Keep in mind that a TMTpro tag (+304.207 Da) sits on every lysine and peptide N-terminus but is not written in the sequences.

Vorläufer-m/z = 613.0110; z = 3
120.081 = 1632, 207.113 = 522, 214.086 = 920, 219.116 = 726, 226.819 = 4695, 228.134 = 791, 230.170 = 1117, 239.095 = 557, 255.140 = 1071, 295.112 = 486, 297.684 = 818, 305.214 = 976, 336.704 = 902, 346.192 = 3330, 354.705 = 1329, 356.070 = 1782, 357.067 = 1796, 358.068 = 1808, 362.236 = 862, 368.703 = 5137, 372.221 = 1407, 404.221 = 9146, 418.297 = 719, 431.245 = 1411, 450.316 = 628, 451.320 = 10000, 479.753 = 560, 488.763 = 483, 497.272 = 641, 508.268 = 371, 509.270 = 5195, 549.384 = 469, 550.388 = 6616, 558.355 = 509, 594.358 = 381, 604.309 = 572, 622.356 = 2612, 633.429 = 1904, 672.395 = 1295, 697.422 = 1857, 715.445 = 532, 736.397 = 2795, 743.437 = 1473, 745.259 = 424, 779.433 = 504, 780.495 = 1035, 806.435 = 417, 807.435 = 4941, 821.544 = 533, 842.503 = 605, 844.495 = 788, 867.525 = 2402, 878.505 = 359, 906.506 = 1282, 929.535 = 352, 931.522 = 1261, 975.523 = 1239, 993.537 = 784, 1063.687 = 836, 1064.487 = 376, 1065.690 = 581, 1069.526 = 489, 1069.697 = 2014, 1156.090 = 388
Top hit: GM[Oxidation]INAVSFM[Oxidation]VK
Certainty: 0.99
Formula: C69[13C]14H139N15[15N]4O22S2
Precursor error: -1.2 ppm
Intensity explained: 52%
Cleavages seen: 10 of 10
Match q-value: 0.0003
Neutral mass: 1836.011 Da
What each peak is:
120.081 = 1632 Imm-F, 207.113 = 522 n/a, 214.086 = 920 n/a, 219.116 = 726 n/a, 226.819 = 4695 n/a, 228.134 = 791 int IN, 230.170 = 1117 n/a, 239.095 = 557 n/a, 255.140 = 1071 n/a, 295.112 = 486 int FM[Oxidation], 297.684 = 818 n/a, 305.214 = 976 whole tag, 336.704 = 902 n/a, 346.192 = 3330 n/a, 354.705 = 1329 n/a, 356.070 = 1782 n/a, 357.067 = 1796 n/a, 358.068 = 1808 n/a, 362.236 = 862 b1, 368.703 = 5137 n/a, 372.221 = 1407 n/a, 404.221 = 9146 n/a, 418.297 = 719 n/a, 431.245 = 1411 n/a, 450.316 = 628 n/a, 451.320 = 10000 y1, 479.753 = 560 n/a, 488.763 = 483 n/a, 497.272 = 641 n/a, 508.268 = 371 n/a, 509.270 = 5195 b2, 549.384 = 469 n/a, 550.388 = 6616 y2, 558.355 = 509 b3-CH4SO, 594.358 = 381 a3, 604.309 = 572 n/a, 622.356 = 2612 b3, 633.429 = 1904 y3-CH4SO, 672.395 = 1295 b4-CH4SO, 697.422 = 1857 y3, 715.445 = 532 n/a, 736.397 = 2795 b4, 743.437 = 1473 b5-CH4SO, 745.259 = 424 n/a, 779.433 = 504 n/a, 780.495 = 1035 y4-CH4SO, 806.435 = 417 n/a, 807.435 = 4941 b5, 821.544 = 533 n/a, 842.503 = 605 b6-CH4SO, 844.495 = 788 y4, 867.525 = 2402 y5-CH4SO, 878.505 = 359 a6, 906.506 = 1282 b6, 929.535 = 352 b7-CH4SO, 931.522 = 1261 y5, 975.523 = 1239 b7-H2O, 993.537 = 784 b7, 1063.687 = 836 n/a, 1064.487 = 376 n/a, 1065.690 = 581 n/a, 1069.526 = 489 n/a, 1069.697 = 2014 n/a, 1156.090 = 388 n/a

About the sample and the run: The peptides come from proteins digested with trypsin. Note that the instrument was Orbitrap Fusion Lumos.